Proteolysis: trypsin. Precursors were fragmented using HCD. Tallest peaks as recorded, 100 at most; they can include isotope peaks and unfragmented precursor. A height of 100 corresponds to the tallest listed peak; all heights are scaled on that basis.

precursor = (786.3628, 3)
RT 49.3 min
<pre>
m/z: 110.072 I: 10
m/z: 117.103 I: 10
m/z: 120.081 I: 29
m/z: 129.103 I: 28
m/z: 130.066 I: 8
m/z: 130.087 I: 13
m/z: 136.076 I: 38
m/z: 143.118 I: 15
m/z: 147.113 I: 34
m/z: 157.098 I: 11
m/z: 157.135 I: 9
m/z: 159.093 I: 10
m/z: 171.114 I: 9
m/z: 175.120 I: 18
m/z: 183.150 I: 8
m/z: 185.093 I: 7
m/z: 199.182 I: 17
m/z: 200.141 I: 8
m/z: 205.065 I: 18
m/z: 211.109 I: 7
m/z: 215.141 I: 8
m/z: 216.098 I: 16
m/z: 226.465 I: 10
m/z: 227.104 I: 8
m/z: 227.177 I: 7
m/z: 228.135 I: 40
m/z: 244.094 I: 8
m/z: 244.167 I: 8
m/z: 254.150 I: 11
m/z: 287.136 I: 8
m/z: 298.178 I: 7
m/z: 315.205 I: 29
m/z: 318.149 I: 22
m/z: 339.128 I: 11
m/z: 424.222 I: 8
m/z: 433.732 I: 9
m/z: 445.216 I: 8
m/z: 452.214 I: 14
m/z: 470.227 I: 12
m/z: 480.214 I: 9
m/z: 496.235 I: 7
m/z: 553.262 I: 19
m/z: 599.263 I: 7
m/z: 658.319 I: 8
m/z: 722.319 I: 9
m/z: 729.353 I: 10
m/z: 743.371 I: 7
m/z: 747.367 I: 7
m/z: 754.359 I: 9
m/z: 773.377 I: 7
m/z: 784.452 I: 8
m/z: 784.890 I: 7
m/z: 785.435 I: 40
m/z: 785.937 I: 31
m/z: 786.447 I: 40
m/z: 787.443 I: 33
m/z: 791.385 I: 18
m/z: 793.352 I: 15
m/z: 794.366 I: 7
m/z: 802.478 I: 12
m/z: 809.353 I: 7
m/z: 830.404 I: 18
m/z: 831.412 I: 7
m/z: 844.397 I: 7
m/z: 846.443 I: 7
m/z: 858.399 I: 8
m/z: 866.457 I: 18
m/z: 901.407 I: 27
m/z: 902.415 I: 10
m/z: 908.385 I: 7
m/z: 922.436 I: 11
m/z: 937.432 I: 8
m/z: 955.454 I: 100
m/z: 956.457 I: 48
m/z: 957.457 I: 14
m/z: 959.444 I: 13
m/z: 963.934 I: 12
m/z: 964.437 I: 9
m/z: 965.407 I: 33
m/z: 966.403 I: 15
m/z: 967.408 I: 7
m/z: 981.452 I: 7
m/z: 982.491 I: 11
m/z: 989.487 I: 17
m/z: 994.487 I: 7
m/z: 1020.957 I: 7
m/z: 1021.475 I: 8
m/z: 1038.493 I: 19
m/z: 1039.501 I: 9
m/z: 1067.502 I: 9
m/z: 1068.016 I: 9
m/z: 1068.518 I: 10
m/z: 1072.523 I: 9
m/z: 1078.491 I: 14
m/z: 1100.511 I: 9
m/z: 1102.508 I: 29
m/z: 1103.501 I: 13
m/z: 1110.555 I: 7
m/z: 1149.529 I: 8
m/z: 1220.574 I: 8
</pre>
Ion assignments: 147.113 y1 +K, 480.214 y4 +DAM(ox), 722.319 y6 +NQ, 793.352 y7 +A, 908.385 y8 +D, 965.407 y9 +G, 1078.491 y10 +L, 1149.529 y11 +A, 1220.574 y12 +A, 228.135 b2 +VQ, 791.385 b7, 922.436 b8 +M, 129.103 y1-H2O, 130.087 y1-NH3, 658.319 y6-CH4SO, 729.353 y7-CH4SO, 901.407 y9-CH4SO, 211.109 b2-NH3, 773.377 b7-H2O, 200.141 a2, 244.094 internal GDA, 287.136 internal SQA, 136.076 Y immonium, 902.415 y9-CH4SO 13C, 966.403 y9 13C, 967.408 y9 13C2
ID: VQLADTYMSQAALGDANQDAM(ox)K (99%)
Calculated monoisotopic mass: 2356.0675 Da; Precursor error: -0.4 ppm; Matched intensity: 27%; Bond coverage: 12 of 21; Order not shown by the fragments: V1-Q2, L3-Y7, S9-Q10, N17-Q18, D19-M21